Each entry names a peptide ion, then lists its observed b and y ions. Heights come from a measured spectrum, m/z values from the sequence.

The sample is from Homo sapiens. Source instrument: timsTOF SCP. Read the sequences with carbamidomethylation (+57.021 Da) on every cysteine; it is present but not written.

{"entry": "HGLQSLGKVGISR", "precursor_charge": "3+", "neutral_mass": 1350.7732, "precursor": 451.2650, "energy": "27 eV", "masses": [262.151, 308.172, 330.214, 347.188, 375.235, 415.266, 432.257, 436.230, 458.782, 489.280, 523.262, 531.325, 579.354, 607.864, 636.346, 659.420, 693.368, 716.441, 821.463, 829.525, 916.557], "heights": [24, 26, 14, 24, 41, 27, 100, 8, 41, 25, 27, 82, 25, 36, 16, 12, 25, 20, 12, 4, 30], "annotation": ["y2", "b3", "y6++", "b7++", "y3", "y8++", "y4", "b4", "y9++", "b10++", "b5", "y5", "y11++", "y12++", "b6", "y6", "b7", "y7", "b8", "y8", "y9"]}

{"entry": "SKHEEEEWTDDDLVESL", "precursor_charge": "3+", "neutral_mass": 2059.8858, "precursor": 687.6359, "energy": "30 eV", "masses": [219.134, 348.177, 447.245, 482.236, 528.225, 578.749, 611.278, 740.321, 751.289, 807.831, 857.366, 869.364, 921.887, 923.387, 987.434], "heights": [100, 14, 7, 72, 7, 50, 54, 39, 28, 43, 7, 15, 60, 44, 23], "annotation": ["y2", "y3", "y4", "b4", "b8++", "b9++", "b5", "b6", "b12++", "b13++", "b14++", "b7", "b15++", "y15++", "y16++"]}

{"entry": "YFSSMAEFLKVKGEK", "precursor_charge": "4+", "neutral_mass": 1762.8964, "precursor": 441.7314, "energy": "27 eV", "masses": [333.177, 461.272, 474.797, 539.319, 560.340, 574.837, 640.358, 683.874, 688.435, 716.371, 801.519, 948.588], "heights": [18, 79, 100, 33, 73, 97, 85, 87, 70, 55, 85, 90], "annotation": ["y3", "y4", "y8++", "y9++", "y5", "y10++", "y11++", "y12++", "y6", "b12++", "y7", "y8"]}

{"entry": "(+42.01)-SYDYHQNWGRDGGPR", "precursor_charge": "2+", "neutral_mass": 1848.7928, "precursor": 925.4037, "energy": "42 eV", "masses": [293.113, 386.215, 501.242, 571.203, 708.262, 836.321], "heights": [97, 100, 30, 57, 49, 51], "annotation": ["b2", "y4", "y5", "b4", "b5", "b6"]}

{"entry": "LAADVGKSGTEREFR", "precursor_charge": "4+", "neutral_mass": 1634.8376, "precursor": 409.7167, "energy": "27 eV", "masses": [322.187, 371.193, 451.230, 491.241, 555.289, 583.799, 690.847, 726.365, 894.443], "heights": [84, 58, 45, 72, 100, 49, 67, 74, 59], "annotation": ["y2", "b4", "y3", "y8++", "y9++", "y10++", "y12++", "y13++", "y7"]}

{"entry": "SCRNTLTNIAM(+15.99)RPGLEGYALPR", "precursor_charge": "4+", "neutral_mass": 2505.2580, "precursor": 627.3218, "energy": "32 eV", "masses": [272.172, 310.134, 366.677, 385.256, 404.171, 417.200, 456.293, 474.222, 518.214, 619.262, 619.356, 676.378, 688.361, 723.880, 732.346, 780.422, 805.420, 833.393, 837.443, 851.430, 887.967, 944.509, 947.436, 1072.579, 1131.557], "heights": [40, 95, 52, 47, 19, 100, 64, 56, 31, 86, 39, 32, 38, 56, 31, 44, 27, 59, 73, 7, 25, 29, 25, 7, 19], "annotation": ["y2", "b5++", "b6++", "y3", "b3", "b7++", "y4", "b8++", "b4", "b5", "y5", "y6", "y12++", "y13++", "b6", "y14++", "y7", "b7", "y15++", "b15++", "y16++", "y17++", "b8", "y10", "b10"]}

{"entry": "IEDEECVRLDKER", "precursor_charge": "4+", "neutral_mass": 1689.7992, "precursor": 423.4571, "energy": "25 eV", "masses": [304.162, 358.161, 408.738, 432.257, 458.272, 538.287, 547.283, 602.809, 660.367, 667.330, 724.844], "heights": [87, 42, 100, 89, 83, 74, 55, 85, 26, 70, 42], "annotation": ["y2", "b3", "y6++", "y3", "y7++", "y8++", "y4", "y9++", "y5", "y10++", "y11++"]}

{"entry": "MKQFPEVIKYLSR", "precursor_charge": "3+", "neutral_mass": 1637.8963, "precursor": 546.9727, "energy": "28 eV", "masses": [388.201, 390.242, 504.298, 538.298, 552.824, 666.393, 690.388, 754.435, 761.365, 779.477, 1104.641], "heights": [29, 47, 100, 35, 54, 37, 63, 30, 35, 27, 17], "annotation": ["b3", "y6++", "y8++", "y4", "y9++", "y5", "y11++", "y12++", "b6", "y6", "y9"]}

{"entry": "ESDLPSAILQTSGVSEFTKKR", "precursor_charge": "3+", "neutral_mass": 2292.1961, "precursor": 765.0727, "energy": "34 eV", "masses": [303.214, 332.109, 340.216, 404.737, 431.309, 445.193, 448.253, 532.357, 542.246, 620.338, 679.425, 684.367, 700.315, 740.910, 797.452, 808.468, 813.399, 832.970, 876.486, 895.500, 925.013, 926.483, 981.555, 1051.589, 1082.584, 1138.621], "heights": [52, 100, 21, 11, 25, 25, 38, 6, 14, 28, 30, 55, 55, 36, 39, 23, 25, 30, 23, 26, 62, 35, 45, 5, 5, 31], "annotation": ["y2", "b3", "y5++", "y6++", "y3", "b4", "y7++", "y4", "b5", "y11++", "y5", "y12++", "b7", "y13++", "y14++", "y6", "b8", "y15++", "y16++", "y7", "y17++", "b9", "y18++", "y9", "y20++", "y10"]}

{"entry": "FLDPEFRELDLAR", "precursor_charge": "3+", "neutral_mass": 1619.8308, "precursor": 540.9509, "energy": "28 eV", "masses": [261.160, 359.240, 376.187, 474.267, 510.285, 574.807, 587.351, 623.333, 680.846, 716.394, 737.388], "heights": [48, 83, 55, 50, 50, 54, 49, 100, 41, 17, 43], "annotation": ["b2", "y3", "b3", "y4", "y8++", "y9++", "y5", "y10++", "y11++", "y6", "y12++"]}

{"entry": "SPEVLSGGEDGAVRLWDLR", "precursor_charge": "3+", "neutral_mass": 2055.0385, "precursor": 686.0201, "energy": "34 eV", "masses": [288.203, 314.135, 413.203, 479.285, 526.287, 543.314, 589.309, 600.828, 613.319, 665.349, 670.341, 677.833, 693.860, 702.393, 722.371, 734.376, 765.887, 822.429, 871.963, 936.484, 957.563], "heights": [100, 96, 83, 50, 39, 48, 22, 39, 25, 40, 36, 17, 37, 30, 51, 28, 43, 36, 46, 48, 11], "annotation": ["y2", "b3", "b4", "y7++", "b5", "y9++", "y4", "y10++", "b6", "y11++", "b7", "b14++", "y12++", "y5", "y13++", "b15++", "y14++", "y15++", "y16++", "y17++", "y7"]}

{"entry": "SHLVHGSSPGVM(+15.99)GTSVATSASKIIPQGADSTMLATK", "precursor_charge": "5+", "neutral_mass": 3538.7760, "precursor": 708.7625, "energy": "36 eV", "masses": [225.098, 248.160, 338.182, 359.685, 403.201, 432.282, 437.251, 480.238, 529.773, 563.322, 574.310, 603.290, 610.303, 631.331, 631.801, 664.370, 682.325, 718.363, 723.387, 751.402, 775.375, 805.395, 810.894, 866.429, 866.469, 937.466, 940.452, 959.469, 994.487, 1058.538, 1122.546], "heights": [51, 41, 48, 43, 79, 28, 68, 74, 46, 62, 40, 40, 100, 29, 72, 20, 79, 25, 32, 41, 43, 50, 47, 33, 33, 8, 28, 52, 34, 39, 20], "annotation": ["b2", "y2", "b3", "b7++", "b8++", "y4", "b4", "b10++", "b11++", "y5", "b5", "b12++", "y12++", "b6", "b13++", "y6", "b14++", "b7", "y14++", "y7", "b16++", "b8", "b17++", "y8", "y17++", "y9", "b20++", "b10", "y10", "b11", "y11"]}